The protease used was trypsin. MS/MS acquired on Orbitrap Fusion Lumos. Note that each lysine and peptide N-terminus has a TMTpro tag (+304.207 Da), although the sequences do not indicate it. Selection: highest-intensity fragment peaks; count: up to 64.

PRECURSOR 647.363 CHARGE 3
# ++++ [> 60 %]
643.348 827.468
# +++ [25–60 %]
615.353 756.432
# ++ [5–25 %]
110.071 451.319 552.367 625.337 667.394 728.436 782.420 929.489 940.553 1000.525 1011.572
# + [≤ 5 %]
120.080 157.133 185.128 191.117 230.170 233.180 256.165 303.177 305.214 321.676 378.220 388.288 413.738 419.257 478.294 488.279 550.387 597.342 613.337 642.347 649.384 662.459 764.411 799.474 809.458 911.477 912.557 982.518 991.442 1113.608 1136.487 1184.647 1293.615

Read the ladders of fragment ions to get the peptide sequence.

The precursor has m/z 647.363 and charge 3+, which gives a neutral mass of 1939.067 Da.

y ladder, read from the C-terminal end, beginning with water plus a proton (19.018):
y1 451.319: +432.301 = K(+304.21)
y2 552.367: +101.048 = T
y3 667.394: +115.027 = D
y4 782.420: +115.026 = D
y5 929.489: +147.069 = F
y6 1000.525: +71.036 = A
y7 1113.608: +113.083 = L/I
y8 1184.647: +71.039 = A
Last y ion to whole peptide (MH+): 755.43 = a stretch of undetermined residues

b series, N-terminal end first, starting from the mass of a proton (1.007):
b1 419.257: +418.250 = N with the terminal +304.21
b3 643.348: +224.091 = possibly H + S
b4 756.432: +113.084 = L/I
b5 827.468: +71.036 = A
b6 940.553: +113.085 = L/I

Putting the steps together: N[gap 224.091]LALAFDDTK. This is not a full sequence. Each L may be isoleucine.

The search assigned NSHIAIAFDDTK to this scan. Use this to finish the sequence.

The gap of 224.091 is SH, calculated 224.091.
Peptide mass: 1939.066 Da (calculated).

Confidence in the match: 0.99
Peak labels: 451.319 y1, 552.367 y2, 667.394 y3, 782.420 y4, 929.489 y5, 1000.525 y6, 1113.608 y7, 1184.647 y8, 419.257 b1, 643.348 b3, 756.432 b4, 827.468 b5, 940.553 b6, 649.384 y3-H2O, 764.411 y4-H2O, 911.477 y5-H2O, 982.518 y6-H2O, 488.279 b2-H2O, 625.337 b3-H2O, 809.458 b5-H2O, 478.294 a2, 615.353 a3, 728.436 a4, 799.474 a5, 912.557 a6, 157.133 int. IA-CO, 185.128 int. IA, 256.165 int. AIA, 110.071 imm H, 120.080 imm F, 305.214 intact tag